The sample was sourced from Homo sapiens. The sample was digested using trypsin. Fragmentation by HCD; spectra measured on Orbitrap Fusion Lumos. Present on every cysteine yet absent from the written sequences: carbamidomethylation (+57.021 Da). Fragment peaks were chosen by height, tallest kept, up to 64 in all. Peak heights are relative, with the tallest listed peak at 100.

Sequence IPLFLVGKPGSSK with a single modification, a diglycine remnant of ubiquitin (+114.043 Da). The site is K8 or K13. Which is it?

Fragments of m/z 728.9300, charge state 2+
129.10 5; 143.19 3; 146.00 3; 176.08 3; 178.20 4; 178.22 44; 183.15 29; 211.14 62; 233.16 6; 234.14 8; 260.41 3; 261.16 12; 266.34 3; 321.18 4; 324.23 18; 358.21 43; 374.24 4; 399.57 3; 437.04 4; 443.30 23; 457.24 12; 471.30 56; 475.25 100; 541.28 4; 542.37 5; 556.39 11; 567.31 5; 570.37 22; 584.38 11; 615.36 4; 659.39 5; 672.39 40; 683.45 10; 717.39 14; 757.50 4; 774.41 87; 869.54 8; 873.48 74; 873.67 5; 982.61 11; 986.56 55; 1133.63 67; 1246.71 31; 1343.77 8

The modification is located at K8, i.e. IPLFLVGK(+114.04)PGSSK. K8 fits y2 at 234.14, y5 at 475.25 and b8 at 982.61; the alternative, K13, fails to.

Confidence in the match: 99%
Annotation:
  129.10 y1-H2O
  183.15 a2
  211.14 b2
  233.16 int(LF-CO)
  234.14 y2
  261.16 int(LF)
  321.18 y3
  324.23 b3
  358.21 int(PLF)
  374.24 int(LFL)
  443.30 a4
  457.24 y5-H2O
  471.30 b4
  475.25 y5
  556.39 a5
  570.37 int(PLFLV)
  584.38 b5
  615.36 y11-NH3++
  672.39 y12++
  683.45 b6
  717.39 y6
  774.41 y7
  873.48 y8
  982.61 b8
  986.56 y9
  1133.63 y10
  1246.71 y11
  1343.77 y12